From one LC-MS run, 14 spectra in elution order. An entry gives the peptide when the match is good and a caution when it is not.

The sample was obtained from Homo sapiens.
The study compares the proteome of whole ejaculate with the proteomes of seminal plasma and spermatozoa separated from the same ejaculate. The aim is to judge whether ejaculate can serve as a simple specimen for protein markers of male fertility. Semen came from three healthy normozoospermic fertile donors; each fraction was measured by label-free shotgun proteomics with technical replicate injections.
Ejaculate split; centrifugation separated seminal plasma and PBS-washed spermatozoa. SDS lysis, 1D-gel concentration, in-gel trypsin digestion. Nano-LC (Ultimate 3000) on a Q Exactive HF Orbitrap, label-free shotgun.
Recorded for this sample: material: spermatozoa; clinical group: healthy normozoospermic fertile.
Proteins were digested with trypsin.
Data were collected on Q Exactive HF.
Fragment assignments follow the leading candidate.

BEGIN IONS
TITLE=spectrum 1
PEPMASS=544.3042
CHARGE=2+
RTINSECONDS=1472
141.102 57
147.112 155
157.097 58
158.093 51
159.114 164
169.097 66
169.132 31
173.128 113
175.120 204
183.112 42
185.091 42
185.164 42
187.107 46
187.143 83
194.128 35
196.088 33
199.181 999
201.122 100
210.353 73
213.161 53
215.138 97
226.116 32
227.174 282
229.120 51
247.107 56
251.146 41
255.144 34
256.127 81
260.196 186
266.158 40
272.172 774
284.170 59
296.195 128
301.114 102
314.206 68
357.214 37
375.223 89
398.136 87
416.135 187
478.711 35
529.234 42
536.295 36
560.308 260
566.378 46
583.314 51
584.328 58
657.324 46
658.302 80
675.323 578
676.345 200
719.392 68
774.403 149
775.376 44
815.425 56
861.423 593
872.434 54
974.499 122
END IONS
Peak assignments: 147.112 = y1+, 159.114 = internal SV-CO, 169.097 = internal SV-H2O, 173.128 = internal LS-CO, 183.112 = internal LS-H2O, 187.107 = internal SV, 199.181 = a2+, 201.122 = internal LS, 227.174 = b2+, 229.120 = internal DL, 260.196 = y2+, 296.195 = b3-H2O+, 301.114 = internal N[Deamidated]GQ, 314.206 = b3+, 357.214 = y3-H2O+, 375.223 = y3+, 560.308 = y5+, 657.324 = y6-H2O+, 658.302 = y6-NH3+, 675.323 = y6+, 774.403 = y7+, 861.423 = y8+, 974.499 = y9+
First choice: ILSVN[Deamidated]GQDLK (0.98)
Chemical formula: C47H82N12O17 | Cleavages seen: 8 of 9 | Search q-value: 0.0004 | Protein match: Synaptojanin-2-binding protein (SYNJ2BP, P57105)

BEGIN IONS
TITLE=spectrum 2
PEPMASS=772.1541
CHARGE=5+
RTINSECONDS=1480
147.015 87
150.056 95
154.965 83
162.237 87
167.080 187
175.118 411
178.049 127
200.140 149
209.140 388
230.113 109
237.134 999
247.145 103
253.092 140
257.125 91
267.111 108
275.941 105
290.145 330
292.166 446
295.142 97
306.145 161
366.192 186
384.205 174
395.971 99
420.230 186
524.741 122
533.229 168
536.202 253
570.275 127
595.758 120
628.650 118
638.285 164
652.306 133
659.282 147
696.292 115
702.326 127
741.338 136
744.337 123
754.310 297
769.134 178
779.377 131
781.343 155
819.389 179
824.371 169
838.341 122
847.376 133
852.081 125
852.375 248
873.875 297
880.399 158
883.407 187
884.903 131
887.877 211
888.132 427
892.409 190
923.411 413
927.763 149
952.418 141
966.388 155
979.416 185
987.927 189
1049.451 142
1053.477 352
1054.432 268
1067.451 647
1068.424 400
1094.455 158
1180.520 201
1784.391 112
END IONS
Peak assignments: no assignments
First choice: unidentified

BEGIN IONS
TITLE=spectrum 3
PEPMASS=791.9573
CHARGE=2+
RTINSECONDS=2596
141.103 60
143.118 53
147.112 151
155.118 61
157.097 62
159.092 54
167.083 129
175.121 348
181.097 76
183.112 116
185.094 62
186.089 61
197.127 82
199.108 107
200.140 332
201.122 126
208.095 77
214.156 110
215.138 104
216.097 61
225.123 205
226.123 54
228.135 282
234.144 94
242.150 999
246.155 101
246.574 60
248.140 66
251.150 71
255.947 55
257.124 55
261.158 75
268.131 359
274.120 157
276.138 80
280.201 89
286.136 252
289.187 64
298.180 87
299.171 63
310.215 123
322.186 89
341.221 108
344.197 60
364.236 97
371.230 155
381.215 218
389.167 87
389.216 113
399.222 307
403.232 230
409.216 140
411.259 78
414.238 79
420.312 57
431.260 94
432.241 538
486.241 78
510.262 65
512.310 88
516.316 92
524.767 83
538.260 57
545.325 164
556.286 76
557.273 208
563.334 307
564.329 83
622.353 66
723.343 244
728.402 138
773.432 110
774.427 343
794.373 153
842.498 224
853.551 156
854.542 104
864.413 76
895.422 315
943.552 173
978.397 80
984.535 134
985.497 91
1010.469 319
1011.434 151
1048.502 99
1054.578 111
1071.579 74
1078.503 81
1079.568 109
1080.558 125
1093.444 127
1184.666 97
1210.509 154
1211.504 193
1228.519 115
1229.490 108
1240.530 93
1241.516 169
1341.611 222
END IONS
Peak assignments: 147.112 = y1+, 157.097 = a2+, 167.083 = b2-H2O+, 185.094 = b2+, 234.144 = y2+, 268.131 = b3-H2O+, 286.136 = b3+, 371.230 = a4+, 381.215 = b4-H2O+, 399.222 = b4+, 411.259 = internal PTVL, 414.238 = y4-H2O+, 432.241 = y4+, 512.310 = b5+, 545.325 = y5+, 622.353 = b6-H2O+, 842.498 = y8+, 943.552 = y9+, 1054.578 = y10-NH3+, 1184.666 = y11+
First choice: PSTLIQTPTVLPTSK (0.99)
Chemical formula: C71H123N17O23 | Cleavages seen: 10 of 14 | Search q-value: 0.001 | Protein match: Uncharacterized protein SPEM3 (SPEM3, A0A1B0GUW6)

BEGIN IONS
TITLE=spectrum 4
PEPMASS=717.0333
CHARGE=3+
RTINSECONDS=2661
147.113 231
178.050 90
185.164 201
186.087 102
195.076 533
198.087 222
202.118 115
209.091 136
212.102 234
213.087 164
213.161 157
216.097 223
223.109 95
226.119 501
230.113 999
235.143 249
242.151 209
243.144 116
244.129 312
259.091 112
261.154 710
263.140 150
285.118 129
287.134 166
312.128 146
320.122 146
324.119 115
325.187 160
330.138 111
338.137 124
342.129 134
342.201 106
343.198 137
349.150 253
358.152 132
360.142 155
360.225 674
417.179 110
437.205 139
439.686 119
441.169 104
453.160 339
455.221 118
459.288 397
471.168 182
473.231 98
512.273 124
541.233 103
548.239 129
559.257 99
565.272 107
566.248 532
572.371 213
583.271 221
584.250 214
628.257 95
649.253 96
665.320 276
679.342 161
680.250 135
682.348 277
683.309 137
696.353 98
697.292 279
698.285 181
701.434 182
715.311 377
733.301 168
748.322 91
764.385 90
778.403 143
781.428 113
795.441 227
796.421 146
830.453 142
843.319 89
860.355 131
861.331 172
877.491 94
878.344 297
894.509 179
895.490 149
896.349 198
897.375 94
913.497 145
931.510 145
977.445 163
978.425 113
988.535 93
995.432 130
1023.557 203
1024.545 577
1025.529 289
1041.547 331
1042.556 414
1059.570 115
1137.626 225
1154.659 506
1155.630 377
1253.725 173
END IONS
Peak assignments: no assignments
First choice: unknown

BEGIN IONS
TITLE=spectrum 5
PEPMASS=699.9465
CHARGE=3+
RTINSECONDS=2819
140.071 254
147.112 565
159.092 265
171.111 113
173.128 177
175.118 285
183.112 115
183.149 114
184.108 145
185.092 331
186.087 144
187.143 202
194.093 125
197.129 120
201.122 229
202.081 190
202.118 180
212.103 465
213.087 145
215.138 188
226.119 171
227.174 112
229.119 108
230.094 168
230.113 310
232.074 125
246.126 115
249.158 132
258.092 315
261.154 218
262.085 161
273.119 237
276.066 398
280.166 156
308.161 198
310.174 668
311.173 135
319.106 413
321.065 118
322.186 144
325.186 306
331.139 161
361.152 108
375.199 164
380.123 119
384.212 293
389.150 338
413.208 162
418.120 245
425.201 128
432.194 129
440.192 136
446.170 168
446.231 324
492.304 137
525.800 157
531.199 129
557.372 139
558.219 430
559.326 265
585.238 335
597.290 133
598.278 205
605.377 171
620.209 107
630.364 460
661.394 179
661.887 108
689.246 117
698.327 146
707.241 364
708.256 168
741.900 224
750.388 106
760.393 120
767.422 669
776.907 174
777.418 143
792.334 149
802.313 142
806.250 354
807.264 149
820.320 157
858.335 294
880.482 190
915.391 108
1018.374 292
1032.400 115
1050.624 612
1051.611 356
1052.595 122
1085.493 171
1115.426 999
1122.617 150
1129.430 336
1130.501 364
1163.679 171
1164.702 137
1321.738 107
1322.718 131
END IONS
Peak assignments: 147.112 = y1+, 262.085 = b2+, 310.174 = y2+, 319.106 = b3+, 331.139 = internal GLC[Carbamidomethyl], 389.150 = internal LC[Carbamidomethyl]D, 418.120 = internal PC[Carbamidomethyl]C[Carbamidomethyl], 425.201 = y3+, 432.194 = b4+, 446.170 = internal GLC[Carbamidomethyl]D, 531.199 = internal PC[Carbamidomethyl]C[Carbamidomethyl]L, 558.219 = y8++, 585.238 = y4+, 689.246 = b6-H2O+, 698.327 = y5+, 707.241 = b6+, 792.334 = a7+, 802.313 = b7-H2O+, 820.320 = b7+, 858.335 = y6+, 1018.374 = y7+, 1115.426 = y8+
First choice: SC[Propionamide]GLC[Carbamidomethyl]DLYPC[Carbamidomethyl]C[Carbamidomethyl]LC[Carbamidomethyl]DYK (0.75)

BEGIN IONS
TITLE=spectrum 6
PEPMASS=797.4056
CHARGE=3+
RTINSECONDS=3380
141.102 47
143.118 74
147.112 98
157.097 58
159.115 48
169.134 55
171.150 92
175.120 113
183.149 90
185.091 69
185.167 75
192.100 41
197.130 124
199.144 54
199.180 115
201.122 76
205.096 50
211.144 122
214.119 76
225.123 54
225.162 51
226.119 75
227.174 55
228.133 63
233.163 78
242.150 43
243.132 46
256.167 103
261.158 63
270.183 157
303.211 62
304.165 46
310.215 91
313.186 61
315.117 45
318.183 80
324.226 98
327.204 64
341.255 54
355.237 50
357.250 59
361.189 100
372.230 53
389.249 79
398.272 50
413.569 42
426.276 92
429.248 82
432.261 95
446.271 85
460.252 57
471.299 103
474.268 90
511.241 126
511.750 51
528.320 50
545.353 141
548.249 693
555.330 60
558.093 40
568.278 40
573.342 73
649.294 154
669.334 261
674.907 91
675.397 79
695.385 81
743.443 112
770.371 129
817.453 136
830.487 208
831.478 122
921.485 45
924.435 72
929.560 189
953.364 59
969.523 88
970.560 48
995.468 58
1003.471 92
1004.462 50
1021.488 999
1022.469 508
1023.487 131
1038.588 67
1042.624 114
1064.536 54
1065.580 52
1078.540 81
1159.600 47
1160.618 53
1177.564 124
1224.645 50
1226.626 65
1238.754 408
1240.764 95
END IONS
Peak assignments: 175.120 = y1+, 225.123 = b2-NH3+, 226.119 = y3++, 242.150 = b2+, 304.165 = y2+, 313.186 = b3+, 460.252 = b8-NH3++, 921.485 = b17++, 995.468 = y9+, 1078.540 = b9-H2O+
First choice: IQAPFNKHC[Carbamidomethyl]AVKSSSVSPFER as its M+1 isotope (0.25) or IQAPFN[Deamidated]KHC[Carbamidomethyl]AVKSSSVSPFER (0.05)

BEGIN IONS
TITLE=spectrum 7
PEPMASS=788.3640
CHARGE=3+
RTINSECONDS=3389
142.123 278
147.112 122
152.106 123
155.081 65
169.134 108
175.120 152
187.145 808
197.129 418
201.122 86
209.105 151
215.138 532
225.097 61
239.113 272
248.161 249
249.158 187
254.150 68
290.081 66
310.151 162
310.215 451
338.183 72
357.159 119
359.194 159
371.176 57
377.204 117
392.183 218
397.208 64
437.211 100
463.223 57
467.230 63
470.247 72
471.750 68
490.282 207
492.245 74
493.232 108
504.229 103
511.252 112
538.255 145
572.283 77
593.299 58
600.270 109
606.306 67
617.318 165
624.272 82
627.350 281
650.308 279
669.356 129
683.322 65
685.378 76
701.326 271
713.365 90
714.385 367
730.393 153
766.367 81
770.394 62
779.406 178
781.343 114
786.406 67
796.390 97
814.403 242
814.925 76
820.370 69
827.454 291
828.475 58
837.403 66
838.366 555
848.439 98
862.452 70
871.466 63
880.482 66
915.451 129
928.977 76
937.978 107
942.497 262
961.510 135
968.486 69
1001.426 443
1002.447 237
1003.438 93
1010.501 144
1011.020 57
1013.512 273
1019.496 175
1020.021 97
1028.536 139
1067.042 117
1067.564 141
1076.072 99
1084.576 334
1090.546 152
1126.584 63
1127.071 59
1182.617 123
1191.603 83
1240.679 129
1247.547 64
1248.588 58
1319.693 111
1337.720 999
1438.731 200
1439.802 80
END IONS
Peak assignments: 175.120 = y1+, 371.176 = b3+, 470.247 = b4+, 492.245 = y4+, 593.299 = y5+, 617.318 = b5+, 650.308 = y6+, 730.393 = b6+, 781.343 = y7+, 820.370 = y8-H2O+, 838.366 = y8+, 1001.426 = y9+, 1247.547 = b10+
First choice: LPC[Carbamidomethyl]VFIC[Carbamidomethyl]ENNLYGMGTSTER as its M+2 isotope (0.90)
Chemical formula: C100H157N27O33S3 | Cleavages seen: 12 of 19 | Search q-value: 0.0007 | Protein match: Pyruvate dehydrogenase E1 component subunit alpha, testis-specific form, mitochondrial (PDHA2, P29803)

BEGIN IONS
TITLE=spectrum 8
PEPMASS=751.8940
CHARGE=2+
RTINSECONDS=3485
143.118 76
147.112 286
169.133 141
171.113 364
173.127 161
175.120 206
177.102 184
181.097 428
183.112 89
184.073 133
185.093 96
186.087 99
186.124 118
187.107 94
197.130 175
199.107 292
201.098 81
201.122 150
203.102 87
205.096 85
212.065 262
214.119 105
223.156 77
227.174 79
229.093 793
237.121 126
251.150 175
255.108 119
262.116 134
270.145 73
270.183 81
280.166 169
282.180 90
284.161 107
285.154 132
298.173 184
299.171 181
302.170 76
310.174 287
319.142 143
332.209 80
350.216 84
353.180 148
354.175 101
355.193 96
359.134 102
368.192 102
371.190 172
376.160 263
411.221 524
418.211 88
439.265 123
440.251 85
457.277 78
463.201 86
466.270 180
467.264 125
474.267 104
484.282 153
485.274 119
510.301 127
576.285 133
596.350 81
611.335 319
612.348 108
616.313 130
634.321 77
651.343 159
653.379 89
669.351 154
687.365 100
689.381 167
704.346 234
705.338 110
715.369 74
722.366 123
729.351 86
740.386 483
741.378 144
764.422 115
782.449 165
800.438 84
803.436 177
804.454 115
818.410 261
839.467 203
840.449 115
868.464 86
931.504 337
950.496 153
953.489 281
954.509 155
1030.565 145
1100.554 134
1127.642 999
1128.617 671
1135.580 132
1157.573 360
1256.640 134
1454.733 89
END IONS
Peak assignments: 175.120 = y1+, 201.098 = a2+, 212.065 = b2-NH3+, 229.093 = b2+, 359.134 = b3-NH3+, 376.160 = b3+, 576.285 = y4+, 689.381 = y5+, 818.410 = y6+, 931.504 = y7+, 1030.565 = y8+, 1127.642 = y9+
First choice: NNFPVIEIVQC[Propionamide]R (0.70)

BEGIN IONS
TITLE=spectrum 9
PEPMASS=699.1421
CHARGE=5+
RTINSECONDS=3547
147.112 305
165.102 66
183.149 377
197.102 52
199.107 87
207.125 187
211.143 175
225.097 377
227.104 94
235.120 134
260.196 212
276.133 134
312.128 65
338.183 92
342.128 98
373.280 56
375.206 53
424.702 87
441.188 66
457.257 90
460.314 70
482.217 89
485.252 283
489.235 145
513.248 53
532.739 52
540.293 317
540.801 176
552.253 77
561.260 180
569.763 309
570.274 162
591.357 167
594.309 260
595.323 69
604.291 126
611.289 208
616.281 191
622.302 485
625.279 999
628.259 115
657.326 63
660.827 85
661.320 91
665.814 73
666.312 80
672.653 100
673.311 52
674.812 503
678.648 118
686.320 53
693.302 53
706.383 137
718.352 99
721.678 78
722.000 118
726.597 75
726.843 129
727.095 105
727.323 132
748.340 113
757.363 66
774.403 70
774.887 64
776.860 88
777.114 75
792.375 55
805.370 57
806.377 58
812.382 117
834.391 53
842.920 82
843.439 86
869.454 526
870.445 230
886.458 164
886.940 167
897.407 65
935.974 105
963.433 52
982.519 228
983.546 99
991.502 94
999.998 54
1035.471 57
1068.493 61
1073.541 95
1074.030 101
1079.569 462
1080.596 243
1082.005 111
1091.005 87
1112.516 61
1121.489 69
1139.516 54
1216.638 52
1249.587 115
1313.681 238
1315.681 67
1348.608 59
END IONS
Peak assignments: 147.112 = y1+, 183.149 = internal PL-CO, 197.102 = a2+, 199.107 = internal PE-CO, 211.143 = internal PL, 225.097 = b2+, 227.104 = internal PE, 235.120 = internal HP, 260.196 = y2+, 276.133 = internal FQ, 338.183 = b3+, 342.128 = internal PED, 373.280 = y3+, 424.702 = b7++, 457.257 = a4+, 460.314 = y4+, 482.217 = b8++, 485.252 = b4+, 489.235 = internal PLYD, 532.739 = b9++, 540.293 = y9++, 552.253 = b10-H2O++, 561.260 = b10++, 591.357 = y5+, 594.309 = a5+, 604.291 = b5-H2O+, 616.281 = b11-H2O++, 622.302 = b5+, 625.279 = b11++, 628.259 = internal PEDTGQ, 665.814 = b12-H2O++, 666.312 = b12-NH3++, 674.812 = b12++, 706.383 = y6+, 748.340 = b13++, 774.403 = y13++, 812.382 = b14++, 869.454 = y7+, 963.433 = b8+, 982.519 = y8+, 1079.569 = y9+, 1121.489 = b10+, 1216.638 = y10+, 1313.681 = y11+, 1348.608 = b12+
First choice: HSLFHPEDTGQVFQVS[Dehydrated]H[Oxidation]SFPHPLYDMSLLK (0.90)
Chemical formula: C161H231N41O45S | Cleavages seen: 24 of 29 | Protein match: Prostate-specific antigen (KLK3, P07288)

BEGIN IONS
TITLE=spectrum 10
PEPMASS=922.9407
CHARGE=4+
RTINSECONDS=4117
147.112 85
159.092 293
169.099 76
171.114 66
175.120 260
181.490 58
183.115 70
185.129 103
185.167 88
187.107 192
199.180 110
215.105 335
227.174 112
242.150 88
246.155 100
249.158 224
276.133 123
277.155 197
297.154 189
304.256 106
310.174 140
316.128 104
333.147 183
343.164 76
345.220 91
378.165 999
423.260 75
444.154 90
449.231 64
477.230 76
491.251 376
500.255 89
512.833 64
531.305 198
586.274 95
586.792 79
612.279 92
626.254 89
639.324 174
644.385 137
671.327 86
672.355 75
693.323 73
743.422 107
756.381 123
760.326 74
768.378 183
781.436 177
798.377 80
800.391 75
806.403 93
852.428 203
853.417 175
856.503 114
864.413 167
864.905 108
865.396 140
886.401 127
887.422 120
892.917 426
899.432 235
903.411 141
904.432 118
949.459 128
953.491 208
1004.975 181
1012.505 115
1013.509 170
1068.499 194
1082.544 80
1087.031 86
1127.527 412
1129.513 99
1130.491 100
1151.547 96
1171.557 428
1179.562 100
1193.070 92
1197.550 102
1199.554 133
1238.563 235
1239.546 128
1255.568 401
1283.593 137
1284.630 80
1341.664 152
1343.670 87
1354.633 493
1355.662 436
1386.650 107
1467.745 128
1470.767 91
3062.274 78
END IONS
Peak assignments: 159.092 = Imm-W, 175.120 = y1+, 185.129 = b2+, 242.150 = b3+, 246.155 = y2+, 297.154 = internal PAQ, 345.220 = y3+, 444.154 = internal GPC[Carbamidomethyl]E, 531.305 = y4+, 612.279 = internal PAQWE, 644.385 = y5+, 671.327 = y12++, 756.381 = b8+, 781.436 = y6+, 864.413 = y15++, 886.401 = b9-NH3+, 892.917 = y16++, 903.411 = b9+, 949.459 = y17++, 953.491 = y8+, 1004.975 = y18-NH3++, 1087.031 = y19++, 1151.547 = y20++, 1171.557 = y10+, 1199.554 = b12+, 1284.630 = y11+, 1341.664 = y12+
First choice: IAGTNAEVM[Oxidation]PAQWEFQIGPC[Carbamidomethyl]EGISMGDHLWVAR as its M+2 isotope (0.85) or IAGTNAEVMPAQW[Oxidation]EFQIGPC[Carbamidomethyl]EGISMGDHLWVAR as its M+2 isotope (0.10)
Chemical formula: C162H244N44O49S3 | Cleavages seen: 20 of 32 | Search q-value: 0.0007 | Protein match: Glutamine synthetase (GLUL, P15104)

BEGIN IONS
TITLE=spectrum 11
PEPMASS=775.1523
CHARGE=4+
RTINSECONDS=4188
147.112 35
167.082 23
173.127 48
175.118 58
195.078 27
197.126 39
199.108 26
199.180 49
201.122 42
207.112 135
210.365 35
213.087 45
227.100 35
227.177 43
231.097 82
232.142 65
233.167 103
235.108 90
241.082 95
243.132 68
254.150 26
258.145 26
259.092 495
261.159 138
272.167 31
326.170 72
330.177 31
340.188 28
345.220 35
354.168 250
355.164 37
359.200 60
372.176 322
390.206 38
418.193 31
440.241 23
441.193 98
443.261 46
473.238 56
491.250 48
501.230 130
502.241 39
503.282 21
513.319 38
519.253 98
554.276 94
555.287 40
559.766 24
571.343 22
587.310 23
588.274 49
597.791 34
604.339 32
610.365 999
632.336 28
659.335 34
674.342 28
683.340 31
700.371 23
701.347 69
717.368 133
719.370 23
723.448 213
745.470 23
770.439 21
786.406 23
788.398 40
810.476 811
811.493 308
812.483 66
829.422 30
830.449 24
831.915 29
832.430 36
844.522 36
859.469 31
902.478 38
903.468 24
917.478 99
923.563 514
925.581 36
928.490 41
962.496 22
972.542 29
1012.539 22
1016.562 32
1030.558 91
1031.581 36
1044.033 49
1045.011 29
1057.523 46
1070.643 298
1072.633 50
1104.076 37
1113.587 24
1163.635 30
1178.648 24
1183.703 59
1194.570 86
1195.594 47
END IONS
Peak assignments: no assignments
First choice: not identified

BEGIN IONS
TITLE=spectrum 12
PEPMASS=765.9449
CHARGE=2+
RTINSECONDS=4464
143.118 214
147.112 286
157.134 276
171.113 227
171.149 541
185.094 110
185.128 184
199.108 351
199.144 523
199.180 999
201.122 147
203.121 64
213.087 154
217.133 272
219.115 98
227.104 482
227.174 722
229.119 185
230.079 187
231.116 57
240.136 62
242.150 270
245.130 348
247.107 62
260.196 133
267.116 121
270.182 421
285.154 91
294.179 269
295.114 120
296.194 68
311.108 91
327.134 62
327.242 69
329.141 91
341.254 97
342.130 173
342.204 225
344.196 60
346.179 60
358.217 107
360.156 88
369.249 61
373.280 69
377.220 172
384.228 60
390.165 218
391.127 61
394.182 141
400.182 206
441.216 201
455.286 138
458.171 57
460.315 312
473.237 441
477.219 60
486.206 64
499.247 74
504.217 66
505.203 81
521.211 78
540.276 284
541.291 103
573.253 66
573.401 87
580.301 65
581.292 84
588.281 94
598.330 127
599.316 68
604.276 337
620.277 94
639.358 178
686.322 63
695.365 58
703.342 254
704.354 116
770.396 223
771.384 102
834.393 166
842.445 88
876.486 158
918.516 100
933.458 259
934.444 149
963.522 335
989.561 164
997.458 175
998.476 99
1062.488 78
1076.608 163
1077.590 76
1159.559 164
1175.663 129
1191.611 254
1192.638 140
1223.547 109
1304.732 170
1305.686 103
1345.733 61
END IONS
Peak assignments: 147.112 = y1+, 199.180 = a2+, 227.174 = b2+, 260.196 = y2+, 342.204 = internal LLD, 373.280 = y3+, 391.127 = internal SC[Propionamide]E, 455.286 = b4+, 460.315 = y4+, 573.401 = y5+, 876.486 = y7+, 963.522 = y8+, 1076.608 = y9+, 1191.611 = y10+, 1304.732 = y11+
First choice: LLLDLSC[Propionamide]EISLLK (0.75)

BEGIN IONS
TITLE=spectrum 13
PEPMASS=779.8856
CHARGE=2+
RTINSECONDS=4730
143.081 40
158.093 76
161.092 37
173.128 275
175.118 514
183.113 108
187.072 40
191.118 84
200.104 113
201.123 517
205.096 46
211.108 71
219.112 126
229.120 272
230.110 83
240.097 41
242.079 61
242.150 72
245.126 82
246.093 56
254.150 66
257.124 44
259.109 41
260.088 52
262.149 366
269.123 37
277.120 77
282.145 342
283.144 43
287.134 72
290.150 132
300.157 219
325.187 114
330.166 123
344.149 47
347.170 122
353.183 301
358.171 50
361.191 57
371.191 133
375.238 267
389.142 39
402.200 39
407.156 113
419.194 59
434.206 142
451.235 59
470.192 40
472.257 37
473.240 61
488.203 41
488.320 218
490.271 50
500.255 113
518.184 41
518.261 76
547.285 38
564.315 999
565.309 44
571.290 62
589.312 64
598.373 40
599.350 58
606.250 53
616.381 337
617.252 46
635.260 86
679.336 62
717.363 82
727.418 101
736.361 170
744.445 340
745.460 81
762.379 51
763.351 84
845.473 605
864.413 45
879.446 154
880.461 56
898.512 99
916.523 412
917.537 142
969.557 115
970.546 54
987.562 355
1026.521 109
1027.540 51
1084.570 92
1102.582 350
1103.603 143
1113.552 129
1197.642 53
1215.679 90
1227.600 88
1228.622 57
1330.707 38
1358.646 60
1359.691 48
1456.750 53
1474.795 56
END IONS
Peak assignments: 158.093 = y1-NH3+, 173.128 = a2+, 175.118 = y1+, 183.113 = b2-H2O+, 201.123 = b2+, 287.134 = y2-NH3+, 330.166 = internal TDI, 434.206 = y3-NH3+, 451.235 = y3+, 547.285 = y4-NH3+, 564.315 = y4+, 679.336 = y5+, 736.361 = y12++, 762.379 = y6-H2O+, 763.351 = y6-NH3+, 879.446 = y7+, 1026.521 = y8+, 1113.552 = y9+, 1227.600 = y10+, 1358.646 = y11+
First choice: SIMNSFVTDIFER (0.99)
Chemical formula: C69H107N17O22S | Cleavages seen: 10 of 12 | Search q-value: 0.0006 | Protein match: Histone H2B type 1-A (H2BC1, Q96A08)

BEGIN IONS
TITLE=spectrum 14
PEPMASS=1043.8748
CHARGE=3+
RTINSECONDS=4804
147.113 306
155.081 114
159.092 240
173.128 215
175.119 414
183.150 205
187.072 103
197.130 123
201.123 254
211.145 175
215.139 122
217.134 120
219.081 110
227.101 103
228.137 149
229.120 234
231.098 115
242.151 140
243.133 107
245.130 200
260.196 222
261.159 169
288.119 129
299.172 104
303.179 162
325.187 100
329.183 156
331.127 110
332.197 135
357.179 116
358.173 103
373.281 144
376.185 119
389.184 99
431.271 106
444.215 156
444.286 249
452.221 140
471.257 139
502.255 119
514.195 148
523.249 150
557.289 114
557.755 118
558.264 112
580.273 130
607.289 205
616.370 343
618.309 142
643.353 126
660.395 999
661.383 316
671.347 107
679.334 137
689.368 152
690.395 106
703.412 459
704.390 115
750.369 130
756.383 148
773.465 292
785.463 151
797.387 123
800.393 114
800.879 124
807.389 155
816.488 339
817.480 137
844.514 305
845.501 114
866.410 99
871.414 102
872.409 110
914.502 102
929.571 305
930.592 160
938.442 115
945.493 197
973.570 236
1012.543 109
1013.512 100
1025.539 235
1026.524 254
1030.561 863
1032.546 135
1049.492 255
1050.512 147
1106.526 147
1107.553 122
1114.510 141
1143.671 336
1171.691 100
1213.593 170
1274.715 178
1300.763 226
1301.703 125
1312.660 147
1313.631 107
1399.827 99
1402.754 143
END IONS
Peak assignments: 147.113 = y1+, 217.134 = a2+, 245.130 = b2+, 260.196 = y2+, 373.281 = y3+, 557.755 = b10++, 607.289 = b11++, 616.370 = y6+, 703.412 = y7+, 800.393 = b15++, 816.488 = y8+, 872.409 = b7+, 929.571 = y9+, 1050.512 = b10-CH4SO+, 1114.510 = b10+, 1171.691 = y11+, 1213.593 = b11+, 1300.763 = y12+, 1301.703 = y25-NH3++, 1312.660 = b12+, 1399.827 = y13+
First choice: FPEHTIM[Oxidation]AGNVVTGEMVEELILSGADIIK (0.75)